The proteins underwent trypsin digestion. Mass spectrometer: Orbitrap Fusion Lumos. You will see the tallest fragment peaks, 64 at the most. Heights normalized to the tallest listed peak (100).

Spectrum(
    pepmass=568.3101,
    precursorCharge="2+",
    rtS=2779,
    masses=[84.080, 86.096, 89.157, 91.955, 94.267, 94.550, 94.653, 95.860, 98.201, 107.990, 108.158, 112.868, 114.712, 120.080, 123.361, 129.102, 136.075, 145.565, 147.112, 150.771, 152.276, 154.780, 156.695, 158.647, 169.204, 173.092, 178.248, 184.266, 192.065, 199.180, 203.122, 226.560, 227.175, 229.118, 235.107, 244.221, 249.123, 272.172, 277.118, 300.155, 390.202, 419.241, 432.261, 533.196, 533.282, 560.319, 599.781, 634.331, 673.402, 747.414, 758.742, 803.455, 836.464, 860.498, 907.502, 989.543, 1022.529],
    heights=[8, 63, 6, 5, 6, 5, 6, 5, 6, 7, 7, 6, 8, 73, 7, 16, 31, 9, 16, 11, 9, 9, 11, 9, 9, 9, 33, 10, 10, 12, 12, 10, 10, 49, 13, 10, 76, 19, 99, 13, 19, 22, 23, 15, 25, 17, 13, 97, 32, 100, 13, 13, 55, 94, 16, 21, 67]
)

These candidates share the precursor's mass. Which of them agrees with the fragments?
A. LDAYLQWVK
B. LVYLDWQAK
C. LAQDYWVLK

Candidate A.

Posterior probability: 99%
Annotated peaks:
1022.529  y8
86.096  imm. L/I
836.464  y6
229.118  b2
673.402  y5
136.075  imm. Y
432.261  y3
560.319  y4
147.112  y1
129.102  y1-H2O
907.502  y7
300.155  b3
84.080  imm. K-NH3